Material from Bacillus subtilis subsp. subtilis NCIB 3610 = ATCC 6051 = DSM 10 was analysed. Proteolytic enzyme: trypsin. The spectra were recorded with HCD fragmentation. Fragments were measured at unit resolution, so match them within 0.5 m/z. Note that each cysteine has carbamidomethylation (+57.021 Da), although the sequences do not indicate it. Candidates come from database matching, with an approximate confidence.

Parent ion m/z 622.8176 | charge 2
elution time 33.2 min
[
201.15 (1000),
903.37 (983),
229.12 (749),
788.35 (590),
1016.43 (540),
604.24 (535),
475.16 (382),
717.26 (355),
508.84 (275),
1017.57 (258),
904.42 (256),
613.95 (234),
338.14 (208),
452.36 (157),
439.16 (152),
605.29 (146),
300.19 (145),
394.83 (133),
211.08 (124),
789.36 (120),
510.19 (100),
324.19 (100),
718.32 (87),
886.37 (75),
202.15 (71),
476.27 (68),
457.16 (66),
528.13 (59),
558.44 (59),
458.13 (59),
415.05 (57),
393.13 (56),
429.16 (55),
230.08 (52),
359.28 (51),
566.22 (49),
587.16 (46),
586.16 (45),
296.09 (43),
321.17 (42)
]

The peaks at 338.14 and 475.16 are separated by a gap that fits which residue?
The interval measures 137.02 and matches histidine (H), residue mass 137.06.

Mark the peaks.
338.14 y2 +YR, 475.16 y3 +H, 604.24 y4 +E, 717.26 y5 +I, 359.28 y5 2+, 788.35 y6 +A, 394.83 y6 2+, 903.37 y7 +D, 452.36 y7 2+, 1016.43 y8 +I, 508.84 y8 2+, 558.44 y9 2+ +V, 229.12 b2 +EV, 528.13 b5 +IDA, 321.17 y2-NH3, 586.16 y4-H2O, 587.16 y4-NH3, 886.37 y7-NH3, 211.08 b2-H2O, 324.19 b3-H2O, 439.16 b4-H2O, 510.19 b5-H2O, 201.15 a2, 429.16 a4, 613.95 prec-H2O 2+, 476.27 y3 13C, 605.29 y4 13C, 718.32 y5 13C, 789.36 y6 13C, 904.42 y7 13C, 1017.57 y8 13C

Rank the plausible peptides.
EVIDAIEHYR
ID confidence: very strong, 99%

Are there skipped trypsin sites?
None.

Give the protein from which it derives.
Uncharacterized protein YqeH (yqeH, P54453), residues 148 to 157.